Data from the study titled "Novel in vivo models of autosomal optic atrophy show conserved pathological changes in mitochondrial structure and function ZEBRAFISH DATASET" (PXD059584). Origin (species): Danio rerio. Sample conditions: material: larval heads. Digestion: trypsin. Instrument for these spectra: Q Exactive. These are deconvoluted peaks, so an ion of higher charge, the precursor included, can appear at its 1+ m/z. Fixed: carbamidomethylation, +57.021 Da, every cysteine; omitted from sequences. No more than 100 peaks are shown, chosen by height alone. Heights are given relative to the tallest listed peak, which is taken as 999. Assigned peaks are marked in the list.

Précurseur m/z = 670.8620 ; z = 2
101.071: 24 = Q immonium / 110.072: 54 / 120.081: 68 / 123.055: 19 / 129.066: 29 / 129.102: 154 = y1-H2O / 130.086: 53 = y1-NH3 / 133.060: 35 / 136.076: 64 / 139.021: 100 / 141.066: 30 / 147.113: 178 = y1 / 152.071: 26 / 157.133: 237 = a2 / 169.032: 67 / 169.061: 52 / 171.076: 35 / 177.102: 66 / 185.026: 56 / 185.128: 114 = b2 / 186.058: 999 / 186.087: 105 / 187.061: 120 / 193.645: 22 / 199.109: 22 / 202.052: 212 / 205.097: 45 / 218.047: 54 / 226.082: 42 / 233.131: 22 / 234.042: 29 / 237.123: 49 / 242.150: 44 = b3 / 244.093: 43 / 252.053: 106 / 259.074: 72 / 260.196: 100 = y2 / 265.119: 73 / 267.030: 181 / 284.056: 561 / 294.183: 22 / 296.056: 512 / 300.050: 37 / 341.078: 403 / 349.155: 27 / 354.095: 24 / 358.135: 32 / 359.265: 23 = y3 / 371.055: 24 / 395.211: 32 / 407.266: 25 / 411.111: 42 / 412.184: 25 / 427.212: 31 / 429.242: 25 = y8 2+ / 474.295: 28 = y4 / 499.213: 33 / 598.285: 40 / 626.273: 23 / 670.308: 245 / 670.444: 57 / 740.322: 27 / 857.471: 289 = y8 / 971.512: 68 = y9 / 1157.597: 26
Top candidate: ALGQNPTNADVLK - secure
Mods: none
Calculated mass: 1339.7096 Da
Share of listed intensity explained: 21%
Source protein: Myosin light chain 3, skeletal muscle isoform-like (LOC141385692, A0AC58JMT9)
Taxon: Danio rerio
Neutral mass: 1339.709 Da
Order not fixed by the main ion series: A1-L2, P6-A9